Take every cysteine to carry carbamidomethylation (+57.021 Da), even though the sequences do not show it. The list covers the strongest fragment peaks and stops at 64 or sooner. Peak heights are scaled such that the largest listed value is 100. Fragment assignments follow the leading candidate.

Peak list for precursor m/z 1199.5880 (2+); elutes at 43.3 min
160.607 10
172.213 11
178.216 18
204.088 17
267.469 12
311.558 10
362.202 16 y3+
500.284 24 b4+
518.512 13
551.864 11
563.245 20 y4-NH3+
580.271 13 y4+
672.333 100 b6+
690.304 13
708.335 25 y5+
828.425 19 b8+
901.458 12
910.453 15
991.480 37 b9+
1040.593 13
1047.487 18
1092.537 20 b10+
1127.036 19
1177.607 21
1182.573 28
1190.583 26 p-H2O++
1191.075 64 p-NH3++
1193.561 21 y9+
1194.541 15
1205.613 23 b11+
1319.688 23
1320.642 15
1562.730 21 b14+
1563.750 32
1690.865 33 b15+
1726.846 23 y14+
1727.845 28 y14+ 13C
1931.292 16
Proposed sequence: LRTEGDGVYTLNNEKQW[Dioxidation]TNK
Probability: 90%
Competing matches: n/a
Modified residues: dioxidation on W17 | Molecular formula: C102H160N30O37 | Calculated monoisotopic mass: 2397.1561 Da | Precursor mass error: +2.2 ppm | Share of listed intensity explained: 60% | Measured neutral mass: 2397.161 Da

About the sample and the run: Derived from Macaca mulatta. Conditions of this sample: material: depleted plasma; health: cortical injury of primary motor cortex; time: 14 days after injury (before second infusion). Digestion was done with trypsin. Instrument: Orbitrap Fusion Lumos (fragmentation by HCD).